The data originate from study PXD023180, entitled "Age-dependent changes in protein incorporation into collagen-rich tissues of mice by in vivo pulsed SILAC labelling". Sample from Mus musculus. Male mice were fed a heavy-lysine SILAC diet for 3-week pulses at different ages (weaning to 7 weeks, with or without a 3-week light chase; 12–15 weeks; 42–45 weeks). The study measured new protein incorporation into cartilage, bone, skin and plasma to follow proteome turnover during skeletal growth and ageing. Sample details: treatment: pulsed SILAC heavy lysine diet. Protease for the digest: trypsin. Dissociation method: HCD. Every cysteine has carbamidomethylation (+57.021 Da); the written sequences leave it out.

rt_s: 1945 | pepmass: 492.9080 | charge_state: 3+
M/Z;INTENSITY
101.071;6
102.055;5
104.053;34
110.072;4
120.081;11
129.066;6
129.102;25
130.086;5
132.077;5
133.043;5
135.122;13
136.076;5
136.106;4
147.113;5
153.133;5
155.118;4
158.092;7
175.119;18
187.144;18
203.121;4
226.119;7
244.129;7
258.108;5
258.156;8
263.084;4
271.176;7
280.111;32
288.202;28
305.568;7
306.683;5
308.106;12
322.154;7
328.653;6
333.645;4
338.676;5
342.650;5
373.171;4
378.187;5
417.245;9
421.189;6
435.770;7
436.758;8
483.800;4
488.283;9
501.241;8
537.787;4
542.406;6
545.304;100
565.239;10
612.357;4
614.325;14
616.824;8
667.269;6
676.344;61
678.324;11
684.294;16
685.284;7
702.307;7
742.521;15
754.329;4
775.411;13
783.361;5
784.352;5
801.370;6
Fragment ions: y5 (545.30), y6 (676.34), imm(M) (104.05), y2 (288.20), y1 (175.12), b7-H2O (684.29), y7 (775.41), y4 (488.28), y3 (417.25), b2 (244.13), y1-NH3 (158.09), y2-NH3 (271.18), b2-H2O (226.12), b7-NH3 (685.28), b7 (702.31), internal-GA-CO (101.07), b8 (801.37), internal-GA (129.07), b7-H2O++ (342.65), b8-H2O (783.36), b8-NH3 (784.35), y6++ (338.68), internal-GAE (258.11), imm(E) (102.06), b3 (373.17)
Ranked matches:
#1 DKEGNGTVMGAELR, 0.50
#2 DKEGNGTVMGAEIR, 0.50
These differ only by I and L, which have the same mass.
Observed mass: 1475.702 Da